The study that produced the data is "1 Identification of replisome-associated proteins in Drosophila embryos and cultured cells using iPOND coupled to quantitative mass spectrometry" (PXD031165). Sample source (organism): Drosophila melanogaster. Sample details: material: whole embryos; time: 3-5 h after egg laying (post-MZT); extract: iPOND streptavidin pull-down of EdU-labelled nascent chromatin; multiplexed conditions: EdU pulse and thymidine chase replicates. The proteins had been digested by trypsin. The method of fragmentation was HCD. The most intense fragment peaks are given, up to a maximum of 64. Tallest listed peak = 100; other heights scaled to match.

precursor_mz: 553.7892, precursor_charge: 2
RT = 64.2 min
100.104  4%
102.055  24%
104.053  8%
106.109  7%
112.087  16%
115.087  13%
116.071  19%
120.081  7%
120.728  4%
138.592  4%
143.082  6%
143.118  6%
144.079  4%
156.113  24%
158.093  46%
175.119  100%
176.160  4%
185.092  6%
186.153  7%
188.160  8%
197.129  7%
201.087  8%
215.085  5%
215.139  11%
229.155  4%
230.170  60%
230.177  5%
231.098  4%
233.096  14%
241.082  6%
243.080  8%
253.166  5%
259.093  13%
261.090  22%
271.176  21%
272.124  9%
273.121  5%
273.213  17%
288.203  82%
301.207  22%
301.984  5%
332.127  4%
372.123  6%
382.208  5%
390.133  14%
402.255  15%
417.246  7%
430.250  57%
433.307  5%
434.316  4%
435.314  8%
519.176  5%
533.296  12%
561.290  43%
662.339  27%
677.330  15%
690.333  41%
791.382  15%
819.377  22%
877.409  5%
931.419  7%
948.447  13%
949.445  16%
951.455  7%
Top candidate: (tmt)-AEMEELR - near certain
Theoretical neutral mass: 1105.5640 Da
Precursor mass error: -0.2 ppm
Matched intensity: 74%
Taxon: Drosophila melanogaster
Peak annotations: 175.119 is y1; 288.203 is y2; 230.170 is cleaved tag; 430.250 is b2; 158.093 is y1-NH3; 561.290 is b3; 690.333 is b4; 662.339 is a4; 102.055 is imm E; 261.090 is int(EM); 301.207 is b1; 819.377 is b5; 271.176 is y2-NH3; 273.213 is a1; 112.087 is imm R-NH3; 677.330 is y5; 791.382 is a5; 402.255 is a2; 390.133 is int(EME); 233.096 is int(EM-CO); 259.093 is int(EE); 533.296 is a3; 104.053 is imm M; 243.080 is int(EM-H2O); 417.246 is y3; 372.123 is int(EME-H2O); 241.082 is int(EE-H2O); 519.176 is int(EMEE); 231.098 is int(EE-CO)